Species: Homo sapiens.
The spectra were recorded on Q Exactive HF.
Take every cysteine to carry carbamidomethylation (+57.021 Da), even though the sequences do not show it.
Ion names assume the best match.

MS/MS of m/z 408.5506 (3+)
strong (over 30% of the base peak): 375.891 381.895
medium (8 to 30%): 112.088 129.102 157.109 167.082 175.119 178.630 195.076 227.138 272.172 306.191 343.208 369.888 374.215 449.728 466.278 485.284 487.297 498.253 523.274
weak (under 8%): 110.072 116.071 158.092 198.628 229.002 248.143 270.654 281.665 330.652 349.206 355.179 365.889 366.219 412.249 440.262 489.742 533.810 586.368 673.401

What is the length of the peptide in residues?
It has 10 residues.

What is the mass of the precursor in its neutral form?
The neutral mass is 1222.630 Da, from (m/z − 1.00728) × 3.

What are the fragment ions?
y1 175.119, y3 374.215, y4 487.297, y5 586.368, y6 673.401, b2^2 157.109, y1-NH3 158.092, y9-H3PO4^2 485.284, b4-H3PO4^2 227.138, b5-H3PO4^2 270.654, b8-H3PO4^2 412.249, parent-H3PO4^3 375.891, R-NH3 immonium 112.088

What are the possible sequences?
  RRAS[Phospho]SVLAQR (confidence 0.90)
  RRASS[Phospho]VLAQR (confidence 0.05)
Positional isomers that this scan does not fully resolve.